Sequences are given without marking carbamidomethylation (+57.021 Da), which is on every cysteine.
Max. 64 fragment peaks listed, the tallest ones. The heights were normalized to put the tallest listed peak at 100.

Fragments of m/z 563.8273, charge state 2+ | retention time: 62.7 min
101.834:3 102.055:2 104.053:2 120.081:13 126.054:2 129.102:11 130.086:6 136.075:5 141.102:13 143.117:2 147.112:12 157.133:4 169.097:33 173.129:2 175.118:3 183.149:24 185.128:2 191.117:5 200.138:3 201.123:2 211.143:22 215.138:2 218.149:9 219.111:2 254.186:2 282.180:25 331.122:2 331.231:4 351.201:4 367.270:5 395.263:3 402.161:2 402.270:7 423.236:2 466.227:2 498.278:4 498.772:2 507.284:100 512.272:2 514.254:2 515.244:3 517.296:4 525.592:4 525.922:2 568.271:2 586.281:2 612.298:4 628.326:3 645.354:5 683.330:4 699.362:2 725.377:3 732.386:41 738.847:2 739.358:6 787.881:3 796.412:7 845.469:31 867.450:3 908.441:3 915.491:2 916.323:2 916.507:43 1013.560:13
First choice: LPALSQDALAK (0.99)
Precursor error: +0.6 ppm; Bond coverage: 10 of 10; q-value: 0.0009; Measured neutral mass: 1125.640 Da
Interpreted peaks:
101.834 3 ?
102.055 2 ?
104.053 2 ?
120.081 13 ?
126.054 2 ?
129.102 11 y1-H2O+
130.086 6 y1-NH3+
136.075 5 ?
141.102 13 internal PA-CO
143.117 2 ?
147.112 12 y1+
157.133 4 internal AL-CO
169.097 33 internal PA
173.129 2 ?
175.118 3 ?
183.149 24 a2+
185.128 2 internal AL
191.117 5 ?
200.138 3 y2-H2O+
201.123 2 y2-NH3+
211.143 22 b2+
215.138 2 ?
218.149 9 y2+
219.111 2 ?
254.186 2 a3+
282.180 25 b3+
331.122 2 internal SQD
331.231 4 y3+
351.201 4 ?
367.270 5 a4+
395.263 3 b4+
402.161 2 internal SQDA
402.270 7 y4+
423.236 2 y8++
466.227 2 ?
498.278 4 y10-H2O++
498.772 2 y10-NH3++
507.284 100 y10++
512.272 2 ?
514.254 2 ?
515.244 3 ?
517.296 4 y5+
525.592 4 ?
525.922 2 ?
568.271 2 ?
586.281 2 ?
612.298 4 internal PALSQD
628.326 3 y6-NH3+
645.354 5 y6+
683.330 4 ?
699.362 2 ?
725.377 3 b7+
732.386 41 y7+
738.847 2 ?
739.358 6 ?
787.881 3 ?
796.412 7 b8+
845.469 31 y8+
867.450 3 ?
908.441 3 ?
915.491 2 ?
916.323 2 ?
916.507 43 y9+
1013.560 13 y10+

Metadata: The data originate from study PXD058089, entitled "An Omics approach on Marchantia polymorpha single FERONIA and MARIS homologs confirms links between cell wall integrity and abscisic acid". Source organism: Marchantia polymorpha. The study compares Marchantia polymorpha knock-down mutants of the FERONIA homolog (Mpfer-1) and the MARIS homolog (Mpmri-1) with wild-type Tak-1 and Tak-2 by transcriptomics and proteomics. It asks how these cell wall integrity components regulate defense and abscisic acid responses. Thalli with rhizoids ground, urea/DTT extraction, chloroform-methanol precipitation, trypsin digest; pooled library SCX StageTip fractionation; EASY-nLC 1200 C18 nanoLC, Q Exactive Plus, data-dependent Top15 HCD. The sample: run type: fraction series; material: thallus with rhizoids; pooled conditions: Tak-1, Tak-2, Mpfer-1, Mpmri-1; extract: strong cation exchange fractionation; fraction: SCX fraction 7. The enzyme used for digestion was trypsin. Data were collected with HCD fragmentation on Q Exactive Plus.